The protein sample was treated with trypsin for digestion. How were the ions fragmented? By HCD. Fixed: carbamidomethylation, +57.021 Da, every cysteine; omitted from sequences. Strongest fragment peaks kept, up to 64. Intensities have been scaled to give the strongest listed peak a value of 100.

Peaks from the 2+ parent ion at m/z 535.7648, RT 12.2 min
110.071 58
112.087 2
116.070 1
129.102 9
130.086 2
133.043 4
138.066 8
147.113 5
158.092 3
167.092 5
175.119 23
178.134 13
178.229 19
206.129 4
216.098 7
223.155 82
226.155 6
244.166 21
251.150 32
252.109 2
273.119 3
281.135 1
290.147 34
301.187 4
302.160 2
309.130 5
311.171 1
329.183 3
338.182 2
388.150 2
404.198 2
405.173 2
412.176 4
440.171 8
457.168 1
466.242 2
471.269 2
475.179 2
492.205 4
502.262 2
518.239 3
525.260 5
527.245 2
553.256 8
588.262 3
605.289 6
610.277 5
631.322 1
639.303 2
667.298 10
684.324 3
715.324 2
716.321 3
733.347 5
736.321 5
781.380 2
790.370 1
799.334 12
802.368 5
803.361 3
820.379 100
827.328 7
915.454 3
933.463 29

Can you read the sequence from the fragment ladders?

The precursor at m/z 535.7648, charge 2+, has a neutral mass of 1069.515 Da.

y fragments, read from the C-terminus, starting with one water and one proton (19.018):
y1 175.119: +156.101 = R
y2 290.147: +115.028 = D
y3 405.173: +115.026 = D
y4 492.205: +87.032 = S
y5 605.289: +113.084 = L/I
y6 733.347: +128.058 = Q
y7 820.379: +87.032 = S
y8 933.463: +113.084 = L/I
The last y ion falls 137.06 short of MH+, which corresponds to H

Starting from a proton (1.007), the b series reads from the N-terminus:
b2 251.150: +250.143 = a gap consistent with H + L/I
b3 338.182: +87.032 = S
b4 466.242: +128.060 = Q
b 781.380: +315.138 = a gap consistent with E + W
From the last b ion to the whole peptide (MH+ - H2O): 271.13 = a gap consistent with D + R

Spectrum assigned to HISQLSDDR (calc. 1069.515 Da). Telling L from I takes more than these masses.

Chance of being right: 0.99
Annotated peaks: immonium H = 110.071 | immonium R-NH3 = 112.087 | y1-NH3 = 158.092 | y1 = 175.119 | int. SQ = 216.098 | a2 = 223.155 | b2 = 251.150 | y2-NH3 = 273.119 | y2 = 290.147 | int. ISQ-H2O = 311.171 | int. ISQ = 329.183 | b3 = 338.182 | y3-NH3 = 388.150 | y3 = 405.173 | b4 = 466.242 | y4-NH3 = 475.179 | y4 = 492.205 | y5-NH3 = 588.262 | y5 = 605.289 | y6-NH3 = 716.321 | y6 = 733.347 | b7 = 781.380 | y7-H2O = 802.368 | y7 = 820.379 | y8-H2O = 915.454 | y8 = 933.463